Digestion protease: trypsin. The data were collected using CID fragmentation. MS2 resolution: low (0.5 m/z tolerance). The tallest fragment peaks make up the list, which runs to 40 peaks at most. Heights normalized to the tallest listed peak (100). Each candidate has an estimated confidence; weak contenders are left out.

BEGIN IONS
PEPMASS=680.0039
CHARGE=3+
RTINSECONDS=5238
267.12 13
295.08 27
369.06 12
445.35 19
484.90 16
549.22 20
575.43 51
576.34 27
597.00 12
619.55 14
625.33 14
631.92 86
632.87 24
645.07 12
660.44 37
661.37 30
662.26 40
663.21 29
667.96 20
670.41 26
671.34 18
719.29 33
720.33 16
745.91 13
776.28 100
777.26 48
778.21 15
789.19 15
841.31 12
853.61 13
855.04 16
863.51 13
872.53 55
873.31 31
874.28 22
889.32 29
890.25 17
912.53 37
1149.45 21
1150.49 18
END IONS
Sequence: FFPYYAFNVLGGLDTEGK
Certainty: 90%
Theoretical neutral mass: 2036.9884 Da; Mass error: +0.7 ppm; Cleavages seen: 8 of 17; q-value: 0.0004; Neutral mass: 2036.990 Da; Residues the ladder does not order: P3-A6, F7-V9, D14-T15, E16-K18
Identified fragments: 267.12 = a2+, 295.08 = b2+, 445.35 = y9++, 549.22 = y5+, 575.43 = b9++, 625.33 = y12++, 631.92 = b10++, 660.44 = b11++, 662.26 = y6+, 719.29 = y7+, 720.33 = y7+ M+1, 776.28 = y8+, 777.26 = y8+ M+1, 789.19 = b6+, 853.61 = b15++, 863.51 = y16-H2O++, 872.53 = y16++, 889.32 = y9+, 890.25 = y9+ M+1, 1149.45 = b9+, 1150.49 = b9+ M+1